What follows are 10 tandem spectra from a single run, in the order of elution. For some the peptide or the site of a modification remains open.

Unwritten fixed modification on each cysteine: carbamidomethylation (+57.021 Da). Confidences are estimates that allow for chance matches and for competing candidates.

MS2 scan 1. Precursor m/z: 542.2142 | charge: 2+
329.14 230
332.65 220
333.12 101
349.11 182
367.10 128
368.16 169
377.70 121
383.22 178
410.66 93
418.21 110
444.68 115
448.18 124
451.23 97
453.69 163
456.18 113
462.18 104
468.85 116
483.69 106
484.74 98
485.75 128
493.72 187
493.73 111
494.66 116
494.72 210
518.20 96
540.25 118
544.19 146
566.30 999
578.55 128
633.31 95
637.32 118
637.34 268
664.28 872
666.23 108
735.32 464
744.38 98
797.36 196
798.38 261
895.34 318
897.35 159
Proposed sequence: STCAPS[+79.9663]PQR
Conf.: fairly confident
PTMs: phosphorylation on S6
Precursor error: -7.2 ppm
Annotated peaks: 332.65 [y5++] | 333.12 [internal-TCA] | 349.11 [b3+] | 368.16 [y6++] | 448.18 [y7++] | 566.30 [y5-H3PO4+] | 637.34 [y6-H3PO4+] | 664.28 [y5+] | 735.32 [y6+] | 797.36 [y7-H3PO4+] | 895.34 [y7+]

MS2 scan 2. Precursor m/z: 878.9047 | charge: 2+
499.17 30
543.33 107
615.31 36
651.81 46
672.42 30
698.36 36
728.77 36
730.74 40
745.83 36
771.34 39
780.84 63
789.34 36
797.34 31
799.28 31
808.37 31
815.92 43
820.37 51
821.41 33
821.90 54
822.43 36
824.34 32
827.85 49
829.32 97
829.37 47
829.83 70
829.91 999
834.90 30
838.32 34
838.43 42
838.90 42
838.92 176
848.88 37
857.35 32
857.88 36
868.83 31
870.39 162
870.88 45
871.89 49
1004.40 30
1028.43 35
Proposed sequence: RGSLCS[+79.9663]GCQKPITGR
Conf.: doubtful
Other possibilities: RGS[+79.9663]LCSGCQKPITGR (doubtful)
The fragments leave the site open.
Annotated peaks, taking the likeliest candidate: 543.33 [y5+] | 829.91 [parent-H3PO4++] | 870.39 [parent-NH3++]

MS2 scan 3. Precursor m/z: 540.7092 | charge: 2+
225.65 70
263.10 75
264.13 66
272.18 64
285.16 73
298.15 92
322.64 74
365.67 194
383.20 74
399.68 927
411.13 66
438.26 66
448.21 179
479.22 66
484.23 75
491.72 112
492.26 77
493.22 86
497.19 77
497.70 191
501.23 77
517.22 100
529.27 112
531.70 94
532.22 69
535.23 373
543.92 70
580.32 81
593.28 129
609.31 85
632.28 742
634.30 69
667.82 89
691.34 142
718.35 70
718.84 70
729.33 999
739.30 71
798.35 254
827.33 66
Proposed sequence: SPS[+79.9663]PPEACR
Conf.: confident
PTMs: phosphorylation on S3
Precursor error: -6.3 ppm
Annotated peaks: 399.68 [y7-H3PO4++] | 448.21 [y8-H3PO4++] | 491.72 [parent-H3PO4++] | 497.19 [y8++] | 517.22 [y4-H2O+] | 531.70 [parent-H2O++] | 535.23 [y4+] | 632.28 [y5+] | 729.33 [y6+] | 798.35 [y7-H3PO4+]

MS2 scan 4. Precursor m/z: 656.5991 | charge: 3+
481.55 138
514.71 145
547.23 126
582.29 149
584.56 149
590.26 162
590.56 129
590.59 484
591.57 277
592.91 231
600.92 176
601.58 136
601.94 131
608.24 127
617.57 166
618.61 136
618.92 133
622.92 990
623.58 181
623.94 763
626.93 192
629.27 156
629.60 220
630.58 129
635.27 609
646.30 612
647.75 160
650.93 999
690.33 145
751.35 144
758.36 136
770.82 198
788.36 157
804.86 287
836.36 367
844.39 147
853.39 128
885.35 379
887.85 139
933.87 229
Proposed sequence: TPNDGS[+79.9663]YEQHISHM[+15.9949]QK
Conf.: tentative
Other possibilities: TPNDGSY[+79.9663]EQHISHM[+15.9949]QK (doubtful); TPNDGSYEQHIS[+79.9663]HM[+15.9949]QK (doubtful)
The fragments leave the site open.
Annotated peaks, taking the likeliest candidate: 622.92 [y15+++] | 623.94 [parent-H3PO4+++] | 629.27 [y5-NH3+] | 635.27 [parent-CH4SO+++] | 646.30 [y5+] | 650.93 [parent-NH3+++] | 770.82 [y12++] | 836.36 [y14-H3PO4++] | 885.35 [y14++] | 933.87 [y15++]

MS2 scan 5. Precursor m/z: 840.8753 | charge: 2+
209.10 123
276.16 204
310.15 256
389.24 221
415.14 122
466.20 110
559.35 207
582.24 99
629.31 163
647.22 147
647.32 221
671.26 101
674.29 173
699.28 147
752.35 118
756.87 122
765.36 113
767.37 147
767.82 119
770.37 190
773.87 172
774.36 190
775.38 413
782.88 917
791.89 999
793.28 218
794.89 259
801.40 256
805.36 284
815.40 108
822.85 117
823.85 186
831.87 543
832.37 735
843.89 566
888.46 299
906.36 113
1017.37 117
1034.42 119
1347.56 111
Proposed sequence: AHTS[+79.9663]STQLQEELEK
Conf.: tentative
Other possibilities: AHTSS[+79.9663]TQLQEELEK (doubtful)
The fragments leave the site open.
Annotated peaks, taking the likeliest candidate: 209.10 [b2+] | 276.16 [y2+] | 310.15 [b3+] | 389.24 [y3+] | 466.20 [b5-H3PO4+] | 582.24 [b10++] | 629.31 [y5-H2O+] | 647.22 [b6-H2O+] | 647.32 [y5+] | 767.82 [b13++] | 775.38 [y6+] | 791.89 [parent-H3PO4++] | 793.28 [b7+] | 805.36 [y13++] | 831.87 [parent-H2O++] | 832.37 [parent-NH3++] | 888.46 [y7+] | 906.36 [b8+] | 1034.42 [b9+]

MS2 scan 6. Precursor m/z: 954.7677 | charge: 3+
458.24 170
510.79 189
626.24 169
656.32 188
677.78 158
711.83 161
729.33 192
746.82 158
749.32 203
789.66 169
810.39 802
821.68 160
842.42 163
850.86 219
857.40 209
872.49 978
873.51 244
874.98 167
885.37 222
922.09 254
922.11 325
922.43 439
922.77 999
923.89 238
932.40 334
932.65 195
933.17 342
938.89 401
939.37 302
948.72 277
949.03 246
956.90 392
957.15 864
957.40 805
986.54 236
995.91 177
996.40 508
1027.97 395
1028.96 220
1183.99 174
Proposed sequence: TGSGGPGNHPHGPDAS[+79.9663]AEGLNPYGLVAPR
Conf.: doubtful
Other possibilities: TGS[+79.9663]GGPGNHPHGPDASAEGLNPYGLVAPR (doubtful); T[+79.9663]GSGGPGNHPHGPDASAEGLNPYGLVAPR (doubtful)
The fragments leave the site open.
Annotated peaks, taking the likeliest candidate: 872.49 [y8+] | 922.11 [parent-H3PO4+++] | 938.89 [b20++] | 986.54 [y9+] | 995.91 [b21++]

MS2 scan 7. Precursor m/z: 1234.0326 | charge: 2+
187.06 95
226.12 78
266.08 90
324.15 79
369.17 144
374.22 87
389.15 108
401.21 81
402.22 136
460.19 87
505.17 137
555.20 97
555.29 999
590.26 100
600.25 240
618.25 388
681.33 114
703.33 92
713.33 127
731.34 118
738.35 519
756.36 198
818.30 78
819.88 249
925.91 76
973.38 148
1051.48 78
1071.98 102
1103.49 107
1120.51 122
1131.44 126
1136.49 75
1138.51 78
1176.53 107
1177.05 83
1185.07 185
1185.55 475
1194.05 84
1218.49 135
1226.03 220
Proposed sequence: LDCASAIQNYLSGTHGGS[+79.9663]PGPER
Conf.: confident
PTMs: phosphorylation on S18
Precursor error: -5.2 ppm
Annotated peaks: 389.15 [b3+] | 401.21 [y3+] | 460.19 [b4+] | 555.29 [y5+] | 600.25 [b6-H2O+] | 618.25 [b6+] | 681.33 [y7-H3PO4+] | 713.33 [b7-H2O+] | 731.34 [b7+] | 738.35 [y8-H3PO4+] | 818.30 [y8-H2O+] | 819.88 [y16-H3PO4++] | 973.38 [y9+] | 1120.51 [y12-H3PO4+] | 1131.44 [y11+] | 1136.49 [b10+] | 1185.07 [parent-H3PO4++] | 1218.49 [y12+]

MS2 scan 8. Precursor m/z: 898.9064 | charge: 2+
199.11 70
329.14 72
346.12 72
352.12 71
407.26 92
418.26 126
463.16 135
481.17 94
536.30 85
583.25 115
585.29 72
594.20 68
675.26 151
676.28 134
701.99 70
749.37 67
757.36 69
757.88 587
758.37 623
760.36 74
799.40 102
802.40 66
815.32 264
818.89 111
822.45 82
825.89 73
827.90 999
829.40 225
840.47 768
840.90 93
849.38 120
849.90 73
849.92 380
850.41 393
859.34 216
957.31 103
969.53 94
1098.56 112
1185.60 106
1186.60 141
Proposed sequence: TT[+79.9663]PTMSEEPPLDLTGK
Conf.: leaning
Other possibilities: T[+79.9663]TPTMSEEPPLDLTGK (doubtful)
The fragments leave the site open.
Annotated peaks, taking the likeliest candidate: 199.11 [internal-PT] | 346.12 [internal-SEE] | 352.12 [a3+] | 418.26 [y4+] | 463.16 [b4-H2O+] | 481.17 [b4+] | 536.30 [internal-PPLDL] | 594.20 [b5-H2O+] | 675.26 [internal-PTMSEE] | 749.37 [y14-NH3++] | 757.88 [y14++] | 758.37 [y14++ isotope] | 799.40 [y15-H3PO4++] | 822.45 [y8-H2O+] | 840.47 [y8+] | 849.92 [parent-H3PO4++] | 859.34 [b8-H3PO4+] | 957.31 [b8+] | 969.53 [y9+] | 1098.56 [y10+] | 1185.60 [y11+] | 1186.60 [y11+ isotope]

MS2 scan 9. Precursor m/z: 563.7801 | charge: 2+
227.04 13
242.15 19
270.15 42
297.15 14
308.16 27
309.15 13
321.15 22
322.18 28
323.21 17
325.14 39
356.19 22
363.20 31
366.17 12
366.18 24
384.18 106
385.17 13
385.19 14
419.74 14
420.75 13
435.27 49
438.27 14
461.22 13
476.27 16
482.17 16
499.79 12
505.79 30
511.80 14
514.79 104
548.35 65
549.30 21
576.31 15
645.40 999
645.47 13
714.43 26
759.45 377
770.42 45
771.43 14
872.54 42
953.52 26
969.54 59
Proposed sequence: S[+79.9663]SLNPILFR
Conf.: tentative
Other possibilities: SS[+79.9663]LNPILFR (tentative)
The fragments leave the site open.
Annotated peaks, taking the likeliest candidate: 227.04 [a2+] | 270.15 [b3-H3PO4+] | 322.18 [y2+] | 323.21 [y5++] | 384.18 [b4-H3PO4+] | 435.27 [y3+] | 482.17 [b4+] | 514.79 [parent-H3PO4++] | 548.35 [y4+] | 645.40 [y5+] | 759.45 [y6+] | 872.54 [y7+]

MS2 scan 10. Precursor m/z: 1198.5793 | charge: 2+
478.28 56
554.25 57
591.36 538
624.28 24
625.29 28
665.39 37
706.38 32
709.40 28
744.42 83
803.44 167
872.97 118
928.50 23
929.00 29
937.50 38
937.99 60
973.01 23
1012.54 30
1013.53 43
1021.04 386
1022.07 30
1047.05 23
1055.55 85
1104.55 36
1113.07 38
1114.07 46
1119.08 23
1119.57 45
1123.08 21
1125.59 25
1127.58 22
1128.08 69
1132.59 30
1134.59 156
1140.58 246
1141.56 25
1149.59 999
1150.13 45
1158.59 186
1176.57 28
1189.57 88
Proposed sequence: TSS[+79.9663]PAQGAEASVSALRPDLGFVR
Conf.: fairly confident
PTMs: phosphorylation on S3
Precursor error: -3.9 ppm
Annotated peaks: 478.28 [y4+] | 554.25 [b6-H3PO4+] | 591.36 [y5+] | 665.39 [y12++] | 706.38 [y6+] | 744.42 [y14++] | 803.44 [y7+] | 872.97 [y17++] | 928.50 [y18-NH3++] | 929.00 [y18-NH3++ isotope] | 1012.54 [y20-NH3++] | 1021.04 [y20++] | 1055.55 [y21-H3PO4++] | 1104.55 [y21++] | 1149.59 [parent-H3PO4++] | 1189.57 [parent-H2O++]

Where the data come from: This one is from Homo sapiens. The proteins had been digested by trypsin. Mass spectrometer used: autoflex.